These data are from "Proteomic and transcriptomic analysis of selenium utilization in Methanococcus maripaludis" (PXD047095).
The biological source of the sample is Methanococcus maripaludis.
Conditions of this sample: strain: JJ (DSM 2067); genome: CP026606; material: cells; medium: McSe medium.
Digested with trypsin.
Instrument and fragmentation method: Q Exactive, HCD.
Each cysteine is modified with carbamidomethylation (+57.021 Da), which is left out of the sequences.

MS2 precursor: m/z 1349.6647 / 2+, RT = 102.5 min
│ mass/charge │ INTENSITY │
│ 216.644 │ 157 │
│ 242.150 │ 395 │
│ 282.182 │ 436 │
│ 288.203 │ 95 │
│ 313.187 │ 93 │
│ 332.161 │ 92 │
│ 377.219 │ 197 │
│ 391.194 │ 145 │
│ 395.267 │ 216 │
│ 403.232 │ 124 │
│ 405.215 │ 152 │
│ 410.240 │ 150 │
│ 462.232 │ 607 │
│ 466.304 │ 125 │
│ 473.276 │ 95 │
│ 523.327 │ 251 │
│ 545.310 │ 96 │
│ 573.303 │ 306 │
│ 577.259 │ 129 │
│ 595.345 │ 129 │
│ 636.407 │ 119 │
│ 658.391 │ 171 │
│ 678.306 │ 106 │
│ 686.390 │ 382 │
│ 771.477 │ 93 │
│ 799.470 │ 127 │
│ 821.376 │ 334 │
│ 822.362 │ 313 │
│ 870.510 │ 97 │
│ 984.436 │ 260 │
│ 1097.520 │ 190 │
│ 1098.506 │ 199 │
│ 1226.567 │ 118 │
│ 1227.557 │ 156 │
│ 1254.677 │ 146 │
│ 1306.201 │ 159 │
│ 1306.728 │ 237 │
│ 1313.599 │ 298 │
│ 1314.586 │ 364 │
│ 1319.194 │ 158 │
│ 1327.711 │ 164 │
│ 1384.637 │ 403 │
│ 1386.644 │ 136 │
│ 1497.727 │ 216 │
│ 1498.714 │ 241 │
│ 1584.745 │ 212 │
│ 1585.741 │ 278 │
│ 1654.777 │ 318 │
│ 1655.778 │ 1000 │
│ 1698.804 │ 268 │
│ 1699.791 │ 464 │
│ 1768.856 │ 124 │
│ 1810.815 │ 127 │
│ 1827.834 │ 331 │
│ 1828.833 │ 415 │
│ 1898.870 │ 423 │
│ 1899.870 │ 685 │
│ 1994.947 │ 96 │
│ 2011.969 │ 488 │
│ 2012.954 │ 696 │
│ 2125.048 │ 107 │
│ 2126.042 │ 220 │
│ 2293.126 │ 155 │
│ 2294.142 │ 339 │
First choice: LGAYPAILAEN(deam)SLASELYGSTNASER
ID confidence: favoured
Other contenders: LGAYPAILAENSLASELYGSTN(deam)ASER (outside chance); LGAYPAILAENSLASELYGSTNASER as its M+1 isotope (outside chance)
Source protein: CTP synthase (pyrG, A0A7J9S9B2)
Protein positions: 435-460
Protein's organism: Methanococcus maripaludis
Measured neutral mass: 2697.315 Da
Fragment assignments (top candidate):
b_3+	242.150
int(PAI)	282.182
int(AYP)	332.161
a_4+	377.219
y_3+	391.194
int(PAIL)	395.267
b_4+	405.215
y_4+	462.232
int(PAILA)	466.304
a_6+	545.310
b_6+	573.303
int(PAILAE)	595.345
a_7+	658.391
b_7+	686.390
a_8+	771.477
b_8+	799.470
y_8+	821.376
b_9+	870.510
y_9+	984.436
y_10+	1097.520
y_11+	1226.567
y_12+	1313.599
y_13+	1384.637
y_14+	1497.727
y_15+	1584.745
y_15+ iso1	1585.741
y_16+	1699.791
y_17-H2O+	1810.815
y_17+	1828.833
y_18+	1899.870
y_19-H2O+	1994.947
y_19+	2012.954
y_20+	2126.042
y_22+	2294.142